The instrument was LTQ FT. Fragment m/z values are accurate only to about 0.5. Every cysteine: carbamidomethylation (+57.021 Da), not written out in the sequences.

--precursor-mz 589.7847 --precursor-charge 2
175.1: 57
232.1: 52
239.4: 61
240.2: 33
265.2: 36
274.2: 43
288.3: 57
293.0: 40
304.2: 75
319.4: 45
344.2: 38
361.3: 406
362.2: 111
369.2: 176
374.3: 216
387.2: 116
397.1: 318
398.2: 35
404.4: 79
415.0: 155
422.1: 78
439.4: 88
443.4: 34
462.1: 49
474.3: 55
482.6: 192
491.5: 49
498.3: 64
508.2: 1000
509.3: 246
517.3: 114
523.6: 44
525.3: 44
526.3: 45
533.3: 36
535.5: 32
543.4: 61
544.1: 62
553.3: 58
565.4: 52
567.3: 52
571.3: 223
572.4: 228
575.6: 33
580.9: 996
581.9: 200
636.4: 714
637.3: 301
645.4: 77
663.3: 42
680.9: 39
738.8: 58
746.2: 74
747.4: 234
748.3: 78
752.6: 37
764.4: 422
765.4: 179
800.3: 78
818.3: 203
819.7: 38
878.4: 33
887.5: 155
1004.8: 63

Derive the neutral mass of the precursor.
Multiplying (m/z − 1.00728) by 2 gives a neutral mass of 1177.555 Da.

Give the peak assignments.
y_1 at 175.1; y_2 at 304.2; y_3-NH3 at 344.2; y_3 at 361.3; y_3 M+1 at 362.2; a_4 at 387.2; b_4-H2O at 397.1; b_4-H2O M+1 at 398.2; b_4 at 415.0; y_7(2+) at 439.4; y_4 at 508.2; y_4 M+1 at 509.3; b_5-H2O at 525.3; b_5-NH3 at 526.3; b_5 at 543.4; p-H2O(2+) at 580.9; y_5 at 636.4; y_5 M+1 at 637.3; y_6-NH3 at 747.4; y_6-NH3 M+1 at 748.3; y_6 at 764.4; y_6 M+1 at 765.4; b_7-H2O at 800.3; b_7 at 818.3

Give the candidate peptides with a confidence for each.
{"[Ammonia-loss]-CASLQKFGER": "99%"}

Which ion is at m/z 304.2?
The peak at m/z 304.2 is the ion y_2, which here means the last 2 residues (ER), charge 1+.

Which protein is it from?
Albumin (ALB, P02768), residues 224 to 233.

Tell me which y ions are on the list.
y1, y2, y3, y4, y5, y6 and y7.

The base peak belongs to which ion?
m/z 508.2 is y_4: the last 4 residues (FGER), charge 1+.